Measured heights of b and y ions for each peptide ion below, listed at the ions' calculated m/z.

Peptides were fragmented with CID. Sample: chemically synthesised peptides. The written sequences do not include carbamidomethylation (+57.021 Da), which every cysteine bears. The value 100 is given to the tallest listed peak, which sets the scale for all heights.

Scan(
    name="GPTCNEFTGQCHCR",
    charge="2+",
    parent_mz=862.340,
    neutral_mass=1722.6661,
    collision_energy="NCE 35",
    mass_to_charge=[335.150, 416.160, 472.209, 597.743, 632.239, 659.245, 695.269, 734.779, 760.298, 775.284, 785.303, 817.319, 833.830, 907.361, 918.367, 1065.435, 1194.478, 1308.521, 1569.599],
    intensity=[11, 19, 20, 4, 34, 15, 10, 39, 38, 20, 49, 84, 28, 12, 94, 100, 36, 31, 12],
    ann=["y_2+", "b_4+", "y_3+", "y_9++", "y_4+", "b_6+", "b_12++", "y_11++", "y_5+", "b_13++", "y_12++", "y_6+", "y_13++", "b_8+", "y_7+", "y_8+", "y_9+", "y_10+", "y_12+"]
)

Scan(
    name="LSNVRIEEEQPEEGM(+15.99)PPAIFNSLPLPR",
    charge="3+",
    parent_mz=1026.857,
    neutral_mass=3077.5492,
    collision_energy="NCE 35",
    mass_to_charge=[298.200, 315.166, 341.716, 342.214, 385.256, 414.235, 471.256, 472.272, 482.309, 564.332, 570.336, 595.393, 612.859, 648.333, 661.385, 682.425, 683.420, 734.903, 763.413, 777.376, 796.468, 805.886, 812.462, 827.935, 879.404, 892.456, 927.931, 940.982, 941.505, 943.536, 1005.012, 1011.975, 1056.620, 1068.518, 1069.533, 1070.548, 1127.657, 1134.054, 1142.052, 1198.576, 1198.606, 1224.710, 1242.589, 1295.659, 1299.131, 1321.763, 1347.658, 1382.702, 1404.200, 1424.702, 1439.724, 1452.726, 1468.798, 1525.820, 1553.744, 1610.766, 1654.862, 1757.801, 1783.905, 1854.854, 1880.958],
    intensity=[1, 1, 1, 1, 1, 2, 2, 1, 32, 1, 2, 9, 5, 4, 87, 12, 6, 8, 12, 9, 15, 8, 6, 6, 67, 6, 4, 100, 100, 26, 27, 14, 15, 19, 6, 16, 7, 12, 9, 75, 75, 16, 19, 2, 56, 95, 4, 3, 13, 9, 1, 3, 2, 7, 9, 6, 3, 40, 2, 1, 3],
    ann=["y_5++", "b_3+", "y_6++", "b_6++", "y_3+", "b_4+", "b_8++", "y_8++", "y_4+", "y_10++", "b_5+", "y_5+", "y_11++", "b_11++", "y_12++", "y_6+", "b_6+", "y_13++", "y_14++", "b_13++", "y_7+", "b_14++", "b_7+", "y_15++", "b_15++", "y_16++", "b_16++", "y_17++", "b_8+", "y_8+", "y_18++", "b_18++", "y_9+", "b_19++", "y_19++", "b_9+", "y_10+", "y_20++", "b_20++", "y_21++", "b_10+", "y_11+", "b_22++", "b_11+", "b_23++", "y_12+", "b_24++", "y_24++", "b_25++", "b_12+", "y_25++", "b_26++", "y_13+", "y_14+", "b_13+", "b_14+", "y_15+", "b_15+", "y_16+", "b_16+", "y_17+"]
)

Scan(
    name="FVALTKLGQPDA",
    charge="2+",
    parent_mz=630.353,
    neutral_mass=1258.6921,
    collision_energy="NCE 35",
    mass_to_charge=[205.082, 247.144, 302.135, 318.181, 387.250, 415.224, 430.193, 431.265, 471.766, 479.790, 487.215, 507.285, 528.316, 532.313, 556.819, 585.830, 600.299, 660.408, 728.394, 773.492, 829.441, 830.513, 942.525, 958.572, 1013.563],
    intensity=[3, 23, 64, 25, 2, 2, 12, 10, 1, 1, 6, 7, 6, 19, 3, 28, 26, 11, 28, 10, 45, 31, 21, 100, 45],
    ann=["y_2+", "b_2+", "y_3+", "b_3+", "b_7++", "y_8++", "y_4+", "b_4+", "y_9++", "b_9++", "y_5+", "y_10++", "b_10++", "b_5+", "y_11++", "b_11++", "y_6+", "b_6+", "y_7+", "b_7+", "y_8+", "b_8+", "y_9+", "b_9+", "y_10+"]
)

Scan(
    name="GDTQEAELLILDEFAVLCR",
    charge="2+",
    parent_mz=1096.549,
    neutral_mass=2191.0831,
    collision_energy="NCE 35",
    mass_to_charge=[335.150, 448.234, 531.205, 547.302, 561.784, 602.242, 618.326, 618.339, 674.868, 731.284, 731.410, 765.408, 831.450, 844.368, 894.450, 957.452, 1009.477, 1010.525, 1068.038, 1070.536, 1122.561, 1183.620, 1235.645, 1298.647, 1348.729, 1427.690, 1461.813, 1574.758, 1590.856, 1645.796, 1661.893, 1744.864, 1790.936, 1857.948, 1918.994],
    intensity=[1, 3, 1, 2, 1, 1, 1, 1, 1, 1, 1, 2, 1, 1, 100, 3, 12, 4, 1, 4, 7, 2, 5, 1, 2, 1, 1, 1, 1, 2, 1, 2, 1, 1, 1],
    ann=["y_2+", "y_3+", "b_5+", "y_4+", "y_9++", "b_6+", "y_10++", "y_5+", "y_11++", "b_7+", "y_12++", "y_6+", "y_14++", "b_8+", "y_7+", "b_9+", "y_8+", "y_17++", "y_18++", "b_10+", "y_9+", "b_11+", "y_10+", "b_12+", "y_11+", "b_13+", "y_12+", "b_14+", "y_13+", "b_15+", "y_14+", "b_16+", "y_15+", "b_17+", "y_16+"]
)

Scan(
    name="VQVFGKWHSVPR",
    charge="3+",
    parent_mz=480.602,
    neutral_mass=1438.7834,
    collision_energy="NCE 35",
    mass_to_charge=[136.589, 175.119, 186.124, 228.134, 272.172, 298.169, 327.203, 330.197, 371.240, 391.209, 423.237, 455.256, 458.272, 474.271, 483.767, 491.767, 531.293, 557.301, 584.817, 595.331, 606.835, 633.343, 659.388, 670.865, 781.410, 845.467, 909.505, 966.527, 982.526],
    intensity=[1, 1, 1, 15, 2, 1, 4, 1, 3, 2, 1, 1, 7, 13, 1, 1, 1, 21, 1, 2, 100, 1, 1, 37, 2, 1, 1, 1, 1],
    ann=["y_2++", "y_1+", "y_3++", "b_2+", "y_2+", "y_5++", "b_3+", "b_6++", "y_3+", "y_6++", "b_7++", "y_7++", "y_4+", "b_4+", "y_8++", "b_8++", "b_5+", "y_9++", "b_10++", "y_5+", "y_10++", "b_11++", "b_6+", "y_11++", "y_6+", "b_7+", "y_7+", "y_8+", "b_8+"]
)

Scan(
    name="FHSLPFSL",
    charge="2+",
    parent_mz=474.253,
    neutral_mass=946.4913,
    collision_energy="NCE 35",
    mass_to_charge=[132.102, 219.134, 243.129, 285.135, 365.190, 366.202, 372.167, 400.719, 408.706, 463.255, 485.251, 576.339, 582.303, 663.371, 729.372, 800.430, 816.404],
    intensity=[1, 61, 1, 8, 2, 6, 5, 1, 56, 58, 31, 2, 5, 2, 100, 1, 56],
    ann=["y_1+", "y_2+", "b_4++", "b_2+", "b_6++", "y_3+", "b_3+", "y_7++", "b_7++", "y_4+", "b_4+", "y_5+", "b_5+", "y_6+", "b_6+", "y_7+", "b_7+"]
)

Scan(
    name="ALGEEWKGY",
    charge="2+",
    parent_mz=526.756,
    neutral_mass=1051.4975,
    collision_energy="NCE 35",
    mass_to_charge=[182.081, 185.128, 239.103, 242.150, 277.142, 341.663, 367.198, 371.193, 406.185, 407.708, 434.695, 436.219, 491.237, 500.235, 553.277, 682.320, 686.314, 811.362, 814.409, 868.384, 871.431, 981.468],
    intensity=[9, 20, 12, 5, 1, 1, 14, 11, 1, 1, 8, 4, 16, 11, 26, 35, 9, 8, 16, 100, 13, 1],
    ann=["y_1+", "b_2+", "y_2+", "b_3+", "y_4++", "y_5++", "y_3+", "b_4+", "y_6++", "b_7++", "y_7++", "b_8++", "y_8++", "b_5+", "y_4+", "y_5+", "b_6+", "y_6+", "b_7+", "y_7+", "b_8+", "y_8+"]
)

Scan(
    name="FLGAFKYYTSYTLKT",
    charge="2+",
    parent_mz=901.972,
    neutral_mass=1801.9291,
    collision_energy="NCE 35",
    mass_to_charge=[261.160, 318.181, 361.245, 389.218, 407.221, 414.226, 462.292, 536.287, 546.282, 570.285, 625.356, 634.332, 664.382, 671.329, 707.866, 712.388, 721.853, 743.385, 771.896, 778.395, 813.435, 827.445, 828.438, 842.443, 976.499, 990.508, 1091.556, 1139.562, 1178.588, 1267.657, 1341.651, 1414.725, 1442.699, 1485.762, 1542.784, 1555.783, 1683.878],
    intensity=[3, 7, 15, 15, 1, 1, 10, 22, 1, 4, 12, 8, 19, 11, 12, 66, 29, 14, 73, 11, 37, 48, 50, 93, 44, 33, 31, 85, 23, 42, 35, 28, 48, 3, 11, 100, 1],
    ann=["b_2+", "b_3+", "y_3+", "b_4+", "y_7++", "b_7++", "y_4+", "b_5+", "b_9++", "y_9++", "y_5+", "y_10++", "b_6+", "b_11++", "y_11++", "y_6+", "b_12++", "y_12++", "y_13++", "b_13++", "y_7+", "b_7+", "y_14++", "b_14++", "y_8+", "b_8+", "b_9+", "y_9+", "b_10+", "y_10+", "b_11+", "y_11+", "b_12+", "y_12+", "y_13+", "b_13+", "b_14+"]
)

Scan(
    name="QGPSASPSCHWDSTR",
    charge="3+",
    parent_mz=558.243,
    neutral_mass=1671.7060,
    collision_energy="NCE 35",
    mass_to_charge=[175.119, 186.087, 276.167, 283.140, 332.656, 363.199, 370.172, 401.186, 441.209, 478.226, 481.201, 524.717, 528.241, 573.243, 616.759, 625.294, 652.278, 655.765, 664.305, 695.794, 699.281, 712.326, 744.320, 749.804, 772.831, 801.364, 872.357, 961.394, 1048.427, 1232.511],
    intensity=[1, 2, 1, 1, 1, 4, 1, 2, 3, 4, 2, 3, 2, 49, 100, 1, 26, 2, 3, 6, 2, 1, 30, 1, 5, 2, 3, 1, 1, 1],
    ann=["y_1+", "b_2+", "y_2+", "b_3+", "y_5++", "y_3+", "b_4+", "y_6++", "b_5+", "y_4+", "y_7++", "y_8++", "b_6+", "y_9++", "y_10++", "b_7+", "y_11++", "b_12++", "y_5+", "y_12++", "b_13++", "b_8+", "y_13++", "b_14++", "y_14++", "y_6+", "b_9+", "y_7+", "y_8+", "y_10+"]
)

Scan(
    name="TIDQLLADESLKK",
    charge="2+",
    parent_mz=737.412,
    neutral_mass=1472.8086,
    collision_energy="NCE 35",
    mass_to_charge=[215.139, 275.208, 330.166, 360.200, 388.292, 452.261, 458.225, 475.324, 571.309, 572.832, 604.366, 630.346, 664.359, 684.393, 686.888, 719.393, 755.430, 790.430, 870.457, 903.515, 999.499, 1016.599, 1086.531, 1144.657, 1199.615, 1259.684, 1327.710],
    intensity=[3, 4, 7, 1, 3, 1, 9, 14, 18, 19, 49, 86, 2, 7, 4, 45, 4, 90, 15, 100, 5, 36, 2, 30, 3, 36, 2],
    ann=["b_2+", "y_2+", "b_3+", "y_6++", "y_3+", "y_8++", "b_4+", "y_4+", "b_5+", "y_10++", "y_5+", "y_11++", "b_12++", "b_6+", "y_12++", "y_6+", "b_7+", "y_7+", "b_8+", "y_8+", "b_9+", "y_9+", "b_10+", "y_10+", "b_11+", "y_11+", "b_12+"]
)